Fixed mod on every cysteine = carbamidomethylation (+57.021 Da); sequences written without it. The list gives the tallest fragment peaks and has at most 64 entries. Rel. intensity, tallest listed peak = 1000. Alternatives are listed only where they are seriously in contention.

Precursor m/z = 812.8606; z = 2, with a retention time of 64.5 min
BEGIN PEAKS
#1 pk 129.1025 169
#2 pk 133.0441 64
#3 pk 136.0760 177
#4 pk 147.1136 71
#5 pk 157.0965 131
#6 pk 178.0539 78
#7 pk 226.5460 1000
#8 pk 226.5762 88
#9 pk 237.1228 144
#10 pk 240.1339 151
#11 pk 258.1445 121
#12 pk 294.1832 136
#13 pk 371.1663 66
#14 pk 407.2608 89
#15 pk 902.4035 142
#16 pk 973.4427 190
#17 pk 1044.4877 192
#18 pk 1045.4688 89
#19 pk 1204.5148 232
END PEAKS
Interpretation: GVTYCAACDGYLFK (prob. 99%)
Calculated monoisotopic mass: 1623.7062 Da; Precursor error: +0.3 ppm; Intensity explained: 56%; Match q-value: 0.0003; Observed mass: 1623.707 Da
Peak assignments: 129.1025 = a2; 133.0441 = immonium C(cam); 136.0760 = immonium Y; 147.1136 = y1; 157.0965 = b2; 240.1339 = b3-H2O; 258.1445 = b3; 294.1832 = y2; 407.2608 = y3; 902.4035 = y7; 973.4427 = y8; 1044.4877 = y9; 1204.5148 = y10

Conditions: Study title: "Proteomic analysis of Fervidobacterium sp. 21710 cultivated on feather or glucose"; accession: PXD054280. Sample details: organism: Fervidobacterium sp; strain: DSM 21710; genome: CP126500. The protease used was trypsin. Acquisition was done on Orbitrap Exploris 480.